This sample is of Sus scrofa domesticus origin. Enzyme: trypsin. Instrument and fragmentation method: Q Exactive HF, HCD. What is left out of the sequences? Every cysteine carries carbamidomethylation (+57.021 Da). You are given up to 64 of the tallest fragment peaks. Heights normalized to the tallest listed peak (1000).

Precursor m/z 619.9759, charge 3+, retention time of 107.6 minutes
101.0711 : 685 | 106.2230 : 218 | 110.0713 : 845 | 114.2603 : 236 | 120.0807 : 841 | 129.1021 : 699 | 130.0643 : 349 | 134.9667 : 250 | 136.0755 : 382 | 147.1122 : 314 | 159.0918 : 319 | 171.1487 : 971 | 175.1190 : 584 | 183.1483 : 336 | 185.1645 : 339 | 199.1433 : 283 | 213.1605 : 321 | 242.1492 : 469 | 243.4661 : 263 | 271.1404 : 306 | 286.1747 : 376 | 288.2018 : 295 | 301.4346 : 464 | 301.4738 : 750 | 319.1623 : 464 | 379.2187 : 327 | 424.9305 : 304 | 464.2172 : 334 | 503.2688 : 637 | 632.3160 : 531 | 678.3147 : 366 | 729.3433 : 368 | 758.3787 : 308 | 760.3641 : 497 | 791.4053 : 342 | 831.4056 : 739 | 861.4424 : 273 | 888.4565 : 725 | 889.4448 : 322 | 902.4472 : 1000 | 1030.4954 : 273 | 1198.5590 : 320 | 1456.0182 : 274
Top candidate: LQSVEDGVQAAQEAWAR [99%]
PTMs: none; Chemical formula: C79H124N24O28; Precursor mass error: +2.2 ppm; Intensity explained: 33%; Bond coverage: 9 of 16
Matched peaks:
y8	902.4472
y7	831.4056
immonium Q	101.0711
y4	503.2688
y1	175.1190
y5	632.3160
y6	760.3641
b2	242.1492
b7	729.3433
immonium W	159.0918
internal QAA	271.1404
y9	1030.4954